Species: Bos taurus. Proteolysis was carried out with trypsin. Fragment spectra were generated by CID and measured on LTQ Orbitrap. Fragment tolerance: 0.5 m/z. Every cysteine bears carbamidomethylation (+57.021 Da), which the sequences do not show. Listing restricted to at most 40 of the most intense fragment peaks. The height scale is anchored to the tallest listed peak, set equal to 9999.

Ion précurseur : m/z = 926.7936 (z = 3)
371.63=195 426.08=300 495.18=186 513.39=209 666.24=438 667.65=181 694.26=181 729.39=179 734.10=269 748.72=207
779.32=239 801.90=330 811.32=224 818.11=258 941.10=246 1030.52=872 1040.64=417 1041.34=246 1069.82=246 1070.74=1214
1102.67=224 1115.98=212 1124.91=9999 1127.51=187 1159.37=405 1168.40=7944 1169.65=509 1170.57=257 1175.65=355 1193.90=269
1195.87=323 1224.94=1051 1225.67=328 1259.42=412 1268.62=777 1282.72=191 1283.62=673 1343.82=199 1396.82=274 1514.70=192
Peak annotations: [(426.08, "b5-H2O"), (729.39, "y6"), (1030.52, "y9"), (1040.64, "y18++"), (1124.91, "y20++"), (1168.40, "y21++"), (1175.65, "y10-H2O"), (1224.94, "y22++")]
Hits:
1. SGVSLSPAPIYSSDSHYTSLEQTVPR (probable)
PTMs: none
Theoretical neutral mass: 2777.3508 Da
Precursor mass error: +2.9 ppm
Protein match: Bassoon presynaptic cytomatrix protein (BSN, E1BMN9)
Order not shown by the fragments: S1-S4, P7-A8, P9-Y17, T18-L20, E21-R26